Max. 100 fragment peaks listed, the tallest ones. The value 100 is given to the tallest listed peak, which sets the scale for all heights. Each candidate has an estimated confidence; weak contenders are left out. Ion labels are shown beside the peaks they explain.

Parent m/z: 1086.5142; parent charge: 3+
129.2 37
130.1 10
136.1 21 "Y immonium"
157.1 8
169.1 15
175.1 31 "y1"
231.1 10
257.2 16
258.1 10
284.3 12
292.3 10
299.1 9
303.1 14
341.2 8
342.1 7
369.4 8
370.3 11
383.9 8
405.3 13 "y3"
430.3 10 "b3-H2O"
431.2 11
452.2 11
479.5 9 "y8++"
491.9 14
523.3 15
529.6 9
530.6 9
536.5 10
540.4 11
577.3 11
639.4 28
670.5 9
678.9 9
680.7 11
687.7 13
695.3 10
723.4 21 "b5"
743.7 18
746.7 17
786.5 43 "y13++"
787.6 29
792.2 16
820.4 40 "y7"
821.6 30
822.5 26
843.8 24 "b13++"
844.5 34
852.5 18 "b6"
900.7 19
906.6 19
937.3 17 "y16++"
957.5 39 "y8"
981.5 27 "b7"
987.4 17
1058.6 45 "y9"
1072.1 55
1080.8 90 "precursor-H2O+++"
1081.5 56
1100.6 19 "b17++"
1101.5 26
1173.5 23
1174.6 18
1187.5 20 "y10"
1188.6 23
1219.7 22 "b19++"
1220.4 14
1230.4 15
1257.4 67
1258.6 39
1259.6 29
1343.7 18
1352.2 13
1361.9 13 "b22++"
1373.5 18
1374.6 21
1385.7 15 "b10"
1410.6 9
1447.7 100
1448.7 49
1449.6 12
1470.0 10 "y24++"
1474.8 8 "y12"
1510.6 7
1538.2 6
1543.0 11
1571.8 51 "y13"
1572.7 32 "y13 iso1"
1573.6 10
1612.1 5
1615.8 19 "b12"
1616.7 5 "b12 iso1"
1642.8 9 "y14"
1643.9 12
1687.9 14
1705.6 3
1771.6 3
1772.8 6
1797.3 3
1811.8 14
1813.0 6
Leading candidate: YRQQFEELYKTEAPTWETHGNLMTER
Estimated probability: 99%
Competing matches: none in contention
Calculated monoisotopic mass: 3256.5248 Da; Backbone bonds with an ion: 15 of 25; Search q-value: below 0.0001; Protein: Nucleoporin NUP188 (NUP188, Q5SRE5); Location: 173-198; Taxon: Homo sapiens; Neutral mass: 3256.521 Da; Order taken from the database: Y1-R2, Q3-F5, L8-K10, T11-E12, T15-W16, G20-L22, T24-E25

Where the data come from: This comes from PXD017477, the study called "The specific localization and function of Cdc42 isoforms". The sample was taken from Homo sapiens. Conditions of this sample: strain: HEK; material: cell lysate; extract: GFP-Trap immunoprecipitation, on-bead trypsin/LysC digest; time: 2 days after transfection. The enzyme used for digestion was trypsin. Spectra were recorded on Orbitrap Fusion using HCD fragmentation. Low-resolution MS/MS; allow 0.5 m/z on fragment masses.